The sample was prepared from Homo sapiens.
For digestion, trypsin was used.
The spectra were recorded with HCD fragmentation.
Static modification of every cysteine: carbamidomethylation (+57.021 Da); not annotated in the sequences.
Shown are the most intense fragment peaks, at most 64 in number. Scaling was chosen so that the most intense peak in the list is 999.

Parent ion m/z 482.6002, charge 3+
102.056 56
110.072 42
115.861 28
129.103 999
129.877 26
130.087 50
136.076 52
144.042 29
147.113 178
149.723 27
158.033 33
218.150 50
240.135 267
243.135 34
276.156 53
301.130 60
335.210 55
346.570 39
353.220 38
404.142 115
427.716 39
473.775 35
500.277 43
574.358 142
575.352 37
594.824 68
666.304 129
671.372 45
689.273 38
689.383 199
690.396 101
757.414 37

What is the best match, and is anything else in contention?
EKLEEKDGLKEK (very high, 99%)

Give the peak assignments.
a1: 102.056
y1-H2O: 129.103
y1-NH3: 130.087
y1: 147.113
b2-H2O: 240.135
y2: 276.156
b3-H2O: 353.220
b7-H2O++: 427.716
b4: 500.277
y5: 574.358
y10++: 594.824
y6-H2O: 671.372
y6: 689.383
b6: 757.414

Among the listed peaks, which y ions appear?
y1, y2, y5, y6 and y10.

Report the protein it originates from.
Zinc finger transcription factor Trps1 (TRPS1, Q9UHF7), residues 768 to 779.

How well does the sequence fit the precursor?
Calc. m/z 482.5997, error +1.0 ppm.

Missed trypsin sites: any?
3, namely after K2, K6 and K10.